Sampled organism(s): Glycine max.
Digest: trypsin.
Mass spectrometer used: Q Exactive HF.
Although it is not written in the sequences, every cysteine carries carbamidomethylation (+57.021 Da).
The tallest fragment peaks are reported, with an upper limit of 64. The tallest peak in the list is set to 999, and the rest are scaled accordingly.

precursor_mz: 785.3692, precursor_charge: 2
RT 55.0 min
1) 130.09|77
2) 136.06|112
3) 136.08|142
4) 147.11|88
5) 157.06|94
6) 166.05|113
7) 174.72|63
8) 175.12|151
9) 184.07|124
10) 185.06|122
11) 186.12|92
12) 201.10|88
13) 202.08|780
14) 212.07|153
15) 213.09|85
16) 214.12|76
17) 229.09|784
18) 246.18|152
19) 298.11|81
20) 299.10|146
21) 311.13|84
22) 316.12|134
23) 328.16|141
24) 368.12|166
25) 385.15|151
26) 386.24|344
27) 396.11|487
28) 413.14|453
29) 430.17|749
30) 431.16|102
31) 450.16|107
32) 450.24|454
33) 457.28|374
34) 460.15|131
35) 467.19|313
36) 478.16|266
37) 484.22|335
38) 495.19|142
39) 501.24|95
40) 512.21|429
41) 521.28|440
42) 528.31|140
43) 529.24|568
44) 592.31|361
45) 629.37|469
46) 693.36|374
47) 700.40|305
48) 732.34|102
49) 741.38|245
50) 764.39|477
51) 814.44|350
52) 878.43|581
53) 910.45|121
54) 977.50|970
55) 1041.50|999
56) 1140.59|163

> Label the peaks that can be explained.
147.11: y1 +K
246.18: y2 +V
450.24: y4 +GM(+15.99)
521.28: y5 +A
592.31: y6 +A
693.36: y7 +T
764.39: y8 +A
878.43: y9 +N
1041.50: y10 +Y
1140.59: y11 +V
202.08: b2 +SN
316.12: b3 +N
430.17: b4 +N
529.24: b5 +V
130.09: y1-17
386.24: y4-64
457.28: y5-64
528.31: y6-64
629.37: y7-64
700.40: y8-64
814.44: y9-64
977.50: y10-64
184.07: b2-18
185.06: b2-17
298.11: b3-18
299.10: b3-17
413.14: b4-17
512.21: b5-17
186.12: internal NV-28
201.10: internal NN-28
214.12: internal NV
229.09: internal NN
328.16: internal NNV
136.08: Imm-Y

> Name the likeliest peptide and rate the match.
SNNNVYNATAAGM(+15.99)VK - high, 99%

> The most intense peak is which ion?
Assignment for m/z 1041.50: y10, i.e. the last 10 residues (YNATAAGMVK), charge 1+.

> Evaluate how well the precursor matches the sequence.
The deviation from the calculated m/z of 785.3699 is -0.9 ppm.

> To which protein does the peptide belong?
Cytochrome f (petA, P49161), residues 201 to 215.

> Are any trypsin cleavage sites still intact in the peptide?
Missed cleavages: none.